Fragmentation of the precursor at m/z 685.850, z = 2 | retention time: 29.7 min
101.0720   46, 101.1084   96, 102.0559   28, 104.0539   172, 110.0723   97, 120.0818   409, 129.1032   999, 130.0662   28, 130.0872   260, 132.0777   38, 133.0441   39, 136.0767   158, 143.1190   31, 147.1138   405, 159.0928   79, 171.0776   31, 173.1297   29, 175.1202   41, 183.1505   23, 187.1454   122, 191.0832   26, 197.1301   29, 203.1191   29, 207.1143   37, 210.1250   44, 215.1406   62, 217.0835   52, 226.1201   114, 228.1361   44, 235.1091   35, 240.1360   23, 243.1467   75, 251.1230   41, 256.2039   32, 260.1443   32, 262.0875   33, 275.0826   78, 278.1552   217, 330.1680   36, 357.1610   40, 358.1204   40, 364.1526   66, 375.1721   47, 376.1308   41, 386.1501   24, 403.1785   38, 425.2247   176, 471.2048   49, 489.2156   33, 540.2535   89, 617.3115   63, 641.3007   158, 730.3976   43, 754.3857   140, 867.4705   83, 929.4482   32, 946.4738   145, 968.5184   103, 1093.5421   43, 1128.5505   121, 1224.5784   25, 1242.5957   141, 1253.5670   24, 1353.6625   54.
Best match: KNC[+57.0215]TLLTDFMK
Probability correct: 0.90
Mods: carbamidomethylation on C3; Formula: C59H99N15O18S2; Monoisotopic mass: 1369.6734 Da; Explained intensity: 82%; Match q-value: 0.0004; Protein match: High molecular weight rhoptry protein 2 (RhopH2, C0H571); Residues: 789-799; Taxon: Plasmodium falciparum; Precursor neutral mass: 1369.685 Da; Residues the ladder does not order: none
Interpreted peaks:
101.0720   46 unassigned, 101.1084   96 a1, 102.0559   28 unassigned, 104.0539   172 immonium M, 110.0723   97 unassigned, 120.0818   409 immonium F, 129.1032   999 y1-H2O, 130.0662   28 unassigned, 130.0872   260 y1-NH3, 132.0777   38 unassigned, 133.0441   39 immonium C(cam), 136.0767   158 unassigned, 143.1190   31 unassigned, 147.1138   405 y1, 159.0928   79 unassigned, 171.0776   31 unassigned, 173.1297   29 unassigned, 175.1202   41 unassigned, 183.1505   23 unassigned, 187.1454   122 TL-CO internal, 191.0832   26 unassigned, 197.1301   29 TL-H2O internal, 203.1191   29 unassigned, 207.1143   37 unassigned, 210.1250   44 unassigned, 215.1406   62 TL internal, 217.0835   52 TD internal, 226.1201   114 b2-NH3, 228.1361   44 unassigned, 235.1091   35 unassigned, 240.1360   23 unassigned, 243.1467   75 b2, 251.1230   41 unassigned, 256.2039   32 unassigned, 260.1443   32 y2-H2O, 262.0875   33 C[+57.0215]T internal, 275.0826   78 NC[+57.0215] internal, 278.1552   217 y2, 330.1680   36 LTD internal, 357.1610   40 C[+57.0215]TL-H2O internal, 358.1204   40 NC[+57.0215]T-H2O internal, 364.1526   66 TDF internal, 375.1721   47 C[+57.0215]TL internal, 376.1308   41 NC[+57.0215]T internal, 386.1501   24 b3-NH3, 403.1785   38 b3, 425.2247   176 y3, 471.2048   49 unassigned, 489.2156   33 NC[+57.0215]TL internal, 540.2535   89 y4, 617.3115   63 b5, 641.3007   158 y5, 730.3976   43 b6, 754.3857   140 y6, 867.4705   83 y7, 929.4482   32 b8-NH3, 946.4738   145 b8, 968.5184   103 y8, 1093.5421   43 b9, 1128.5505   121 y9, 1224.5784   25 b10, 1242.5957   141 y10, 1253.5670   24 unassigned, 1353.6625   54 unassigned.

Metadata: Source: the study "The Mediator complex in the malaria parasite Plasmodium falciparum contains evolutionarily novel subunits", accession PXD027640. The sample analysed here came from Plasmodium falciparum 3D7. Conditions of this sample: strain: 3D7; genotype: PfMed31 HA-tagged; treatment: bait: PfMed31-HA. Enzymatic digestion was performed using trypsin. Instrument of acquisition: Q Exactive.